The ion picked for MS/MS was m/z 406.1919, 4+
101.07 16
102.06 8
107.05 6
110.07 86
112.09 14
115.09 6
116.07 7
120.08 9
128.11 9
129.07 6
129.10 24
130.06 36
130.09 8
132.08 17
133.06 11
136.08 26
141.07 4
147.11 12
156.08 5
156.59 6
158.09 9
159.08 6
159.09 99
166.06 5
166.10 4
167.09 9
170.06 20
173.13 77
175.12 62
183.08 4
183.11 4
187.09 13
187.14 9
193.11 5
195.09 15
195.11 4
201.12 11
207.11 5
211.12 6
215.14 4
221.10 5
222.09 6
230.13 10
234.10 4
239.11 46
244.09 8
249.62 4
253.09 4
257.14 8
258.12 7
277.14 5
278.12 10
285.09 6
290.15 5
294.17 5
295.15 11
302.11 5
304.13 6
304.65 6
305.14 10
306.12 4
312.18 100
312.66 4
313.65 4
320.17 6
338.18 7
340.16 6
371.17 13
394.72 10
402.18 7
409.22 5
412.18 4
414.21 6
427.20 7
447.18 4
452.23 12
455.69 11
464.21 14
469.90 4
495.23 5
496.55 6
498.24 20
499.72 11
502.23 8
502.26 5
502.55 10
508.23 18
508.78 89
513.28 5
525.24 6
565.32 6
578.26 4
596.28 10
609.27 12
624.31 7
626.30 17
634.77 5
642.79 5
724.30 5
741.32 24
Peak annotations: 175.12 is y1 +R, 312.18 is y2 +H, 156.59 is y2++, 427.20 is y3 +D, 498.24 is y4 +A, 249.62 is y4++, 626.30 is y5 +Q, 313.65 is y5++, 741.32 is y6 +D, 371.17 is y6++, 464.21 is y7++ +W, 499.72 is y8++ +A, 642.79 is y11++ +TGQ, 508.23 is y13+++ +TH, 201.12 is b2 +VT, 338.18 is b3 +H, 624.31 is b6 +TGQ, 312.66 is b6++, 158.09 is y1-NH3, 294.17 is y2-H2O, 295.15 is y2-NH3, 609.27 is y5-NH3, 304.65 is y5-H2O++, 305.14 is y5-NH3++, 724.30 is y6-NH3, 455.69 is y7-NH3++, 183.11 is b2-H2O, 320.17 is b3-H2O, 173.13 is a2, 141.07 is TG-H2O internal, 159.08 is TG internal, 211.12 is TH-CO internal, 221.10 is TH-H2O internal, 230.13 is AW-CO internal, 239.11 is TH internal, 244.09 is DQ internal, 253.09 is DH internal, 258.12 is AW internal, 302.11 is WD internal, 340.16 is THT internal, 101.07 is imm. Q, 110.07 is imm. H, 112.09 is imm. R-NH3, 159.09 is imm. W
Sequence: VTHTGQAWDQADHR
Assignment confidence: 99%
Modifications: none
Molecular formula: C68H100N24O23
Calculated monoisotopic mass: 1620.7393 Da
Mass error: -0.5 ppm
Bond coverage: 11 of 13
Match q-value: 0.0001
From protein: BMA-NDUF-6 (bma-nduf-6, A0A0K0JAM3)
Taxon: Brugia malayi
Order taken from the database: T4-Q6

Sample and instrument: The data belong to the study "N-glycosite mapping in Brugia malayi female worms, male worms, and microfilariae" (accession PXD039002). Sample origin: Brugia malayi. Conditions of this sample: material: whole worms; time: adult male; treatment: PNGase F deglycosylation in 18O water; extract: total tryptic peptides (no enrichment). The protein sample was treated with trypsin for digestion. Spectra were acquired on Q Exactive.